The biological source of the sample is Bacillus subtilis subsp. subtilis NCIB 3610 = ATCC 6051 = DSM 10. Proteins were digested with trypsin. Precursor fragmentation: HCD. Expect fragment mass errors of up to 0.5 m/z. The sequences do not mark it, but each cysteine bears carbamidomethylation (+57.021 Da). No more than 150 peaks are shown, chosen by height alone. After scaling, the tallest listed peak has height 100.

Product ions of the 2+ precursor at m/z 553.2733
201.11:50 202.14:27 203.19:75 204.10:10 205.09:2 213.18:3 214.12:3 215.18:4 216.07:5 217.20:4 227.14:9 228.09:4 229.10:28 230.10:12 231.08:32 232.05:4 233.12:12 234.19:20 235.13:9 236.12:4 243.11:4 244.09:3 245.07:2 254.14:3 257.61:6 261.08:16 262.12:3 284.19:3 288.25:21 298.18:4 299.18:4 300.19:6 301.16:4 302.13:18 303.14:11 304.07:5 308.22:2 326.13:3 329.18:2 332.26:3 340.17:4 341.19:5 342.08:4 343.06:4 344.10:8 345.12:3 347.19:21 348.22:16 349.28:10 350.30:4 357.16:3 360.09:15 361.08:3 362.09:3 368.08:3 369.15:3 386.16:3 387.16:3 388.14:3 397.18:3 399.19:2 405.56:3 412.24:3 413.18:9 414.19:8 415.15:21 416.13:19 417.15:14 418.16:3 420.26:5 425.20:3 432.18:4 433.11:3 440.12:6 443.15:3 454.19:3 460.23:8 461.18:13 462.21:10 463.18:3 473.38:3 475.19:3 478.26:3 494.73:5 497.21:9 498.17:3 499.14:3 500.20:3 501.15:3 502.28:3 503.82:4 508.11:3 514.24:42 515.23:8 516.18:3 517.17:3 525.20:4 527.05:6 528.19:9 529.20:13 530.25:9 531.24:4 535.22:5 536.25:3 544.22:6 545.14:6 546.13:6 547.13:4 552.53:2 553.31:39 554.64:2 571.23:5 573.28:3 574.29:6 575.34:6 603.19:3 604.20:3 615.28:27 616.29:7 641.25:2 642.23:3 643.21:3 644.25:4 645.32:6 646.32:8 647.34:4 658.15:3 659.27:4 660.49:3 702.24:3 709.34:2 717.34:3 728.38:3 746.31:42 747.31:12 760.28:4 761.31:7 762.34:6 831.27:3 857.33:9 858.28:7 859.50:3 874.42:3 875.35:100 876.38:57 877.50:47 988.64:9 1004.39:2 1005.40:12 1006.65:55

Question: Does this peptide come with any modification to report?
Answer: No, nothing to report.

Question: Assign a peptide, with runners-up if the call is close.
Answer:
1. VMEMTPELR (prob. 99%)

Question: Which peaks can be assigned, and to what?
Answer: 203.19 is a2, 231.08 is b2, 288.25 is y2, 360.09 is b3, 361.08 is b3 iso1, 399.19 is y3-H2O, 417.15 is y3, 418.16 is y3 iso1, 497.21 is y4-NH3, 498.17 is y4-NH3 iso1, 514.24 is y4, 515.23 is y4 iso1, 615.28 is y5, 616.29 is y5 iso1, 746.31 is y6, 747.31 is y6 iso1, 857.33 is y7-H2O, 875.35 is y7, 876.38 is y7 iso1, 1006.65 is y8

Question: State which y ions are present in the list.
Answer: y2, y3, y4, y5, y6, y7 and y8.

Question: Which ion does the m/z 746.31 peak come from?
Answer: m/z 746.31 represents y6, namely the last 6 residues (MTPELR), charge 1+.

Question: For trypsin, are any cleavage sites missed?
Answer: No site was missed.